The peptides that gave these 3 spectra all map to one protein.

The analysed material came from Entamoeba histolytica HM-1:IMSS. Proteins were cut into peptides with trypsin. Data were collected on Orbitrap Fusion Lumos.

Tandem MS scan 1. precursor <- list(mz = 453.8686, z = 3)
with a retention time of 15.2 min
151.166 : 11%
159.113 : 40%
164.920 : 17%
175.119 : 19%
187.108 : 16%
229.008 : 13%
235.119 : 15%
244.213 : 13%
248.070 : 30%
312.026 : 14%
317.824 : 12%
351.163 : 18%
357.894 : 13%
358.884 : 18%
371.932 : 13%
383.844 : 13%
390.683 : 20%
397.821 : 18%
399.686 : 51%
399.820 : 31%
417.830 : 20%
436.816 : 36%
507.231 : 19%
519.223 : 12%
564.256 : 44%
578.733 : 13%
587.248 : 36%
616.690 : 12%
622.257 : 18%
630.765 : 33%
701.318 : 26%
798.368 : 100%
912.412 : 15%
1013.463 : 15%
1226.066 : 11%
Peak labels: 175.119 (y1) | 564.256 (y4) | 701.318 (y5) | 351.163 (y5++) | 798.368 (y6) | 399.686 (y6++) | 912.412 (y7) | 1013.463 (y8) | 507.231 (y8++) | 587.248 (y9++) | 630.765 (y10++) | 187.108 (b2) | 390.683 (y6-H2O++) | 578.733 (y9-NH3++) | 622.257 (y10-NH3++) | 159.113 (a2) | 235.119 (PH internal) | 248.070 (SC[Carbamidomethyl] internal)
Candidates:
1. VSC[Carbamidomethyl]TNPHTQC[Carbamidomethyl]R (0.99)

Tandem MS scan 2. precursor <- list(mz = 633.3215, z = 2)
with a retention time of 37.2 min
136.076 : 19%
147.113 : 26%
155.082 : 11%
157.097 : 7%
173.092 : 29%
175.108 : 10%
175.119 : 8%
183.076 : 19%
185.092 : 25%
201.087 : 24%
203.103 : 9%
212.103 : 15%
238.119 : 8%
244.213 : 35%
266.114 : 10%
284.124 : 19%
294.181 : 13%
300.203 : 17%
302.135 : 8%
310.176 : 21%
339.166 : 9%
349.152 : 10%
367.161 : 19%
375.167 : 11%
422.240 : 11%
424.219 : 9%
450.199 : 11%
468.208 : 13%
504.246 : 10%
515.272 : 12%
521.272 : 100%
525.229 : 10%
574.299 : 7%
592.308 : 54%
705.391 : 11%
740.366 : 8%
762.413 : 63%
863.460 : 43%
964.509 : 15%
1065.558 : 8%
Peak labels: 147.113 (y1) | 310.176 (y2) | 424.219 (y3) | 521.272 (y4) | 592.308 (y5) | 705.391 (y6) | 762.413 (y7) | 863.460 (y8) | 964.509 (y9) | 1065.558 (y10) | 201.087 (b2) | 302.135 (b3) | 504.246 (y4-NH3) | 183.076 (b2-H2O) | 284.124 (b3-H2O) | 173.092 (a2) | 175.108 (TT-CO internal) | 185.092 (TT-H2O internal) | 203.103 (TT internal) | 212.103 (PN internal) | 375.167 (PNY internal) | 136.076 (immonium Y)
Candidates:
1. EATTTGIAPNYK (0.99)

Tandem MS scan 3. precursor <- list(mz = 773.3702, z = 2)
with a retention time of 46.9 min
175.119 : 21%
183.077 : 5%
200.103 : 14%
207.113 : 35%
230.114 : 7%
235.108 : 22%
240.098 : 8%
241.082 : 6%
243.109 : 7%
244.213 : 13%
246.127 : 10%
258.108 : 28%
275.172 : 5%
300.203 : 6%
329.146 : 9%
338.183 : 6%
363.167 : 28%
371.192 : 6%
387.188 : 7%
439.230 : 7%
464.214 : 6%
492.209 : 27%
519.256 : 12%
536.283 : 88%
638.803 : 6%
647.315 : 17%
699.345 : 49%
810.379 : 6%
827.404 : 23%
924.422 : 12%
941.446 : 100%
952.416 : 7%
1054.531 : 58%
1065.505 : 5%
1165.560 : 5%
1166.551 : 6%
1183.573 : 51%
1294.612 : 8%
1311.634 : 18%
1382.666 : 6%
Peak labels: 175.119 (y1) | 338.183 (y2) | 439.230 (y3) | 536.283 (y4) | 699.345 (y5) | 827.404 (y6) | 941.446 (y7) | 1054.531 (y8) | 1183.573 (y9) | 1311.634 (y10) | 1382.666 (y11) | 235.108 (b2) | 363.167 (b3) | 492.209 (b4) | 519.256 (y4-NH3) | 810.379 (y6-NH3) | 924.422 (y7-NH3) | 1165.560 (y9-H2O) | 1166.551 (y9-NH3) | 1294.612 (y10-NH3) | 647.315 (y10-H2O++) | 207.113 (a2) | 464.214 (a4) | 200.103 (AQ internal) | 230.114 (QE-CO internal) | 240.098 (QE-H2O internal) | 243.109 (NQ internal) | 258.108 (QE internal) | 329.146 (AQE internal) | 371.192 (QEI internal)
Candidates:
1. YAQEINQYPTYR (0.99)

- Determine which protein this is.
  Bacterial pre-peptidase c-terminal domain containing protein (EHI_161650, C4MBF6).

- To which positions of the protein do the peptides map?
  YAQEINQYPTYR (132-143), EATTTGIAPNYK (144-155), VSCTNPHTQCR (355-365).

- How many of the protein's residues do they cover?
  35 of 859 residues covered (4%).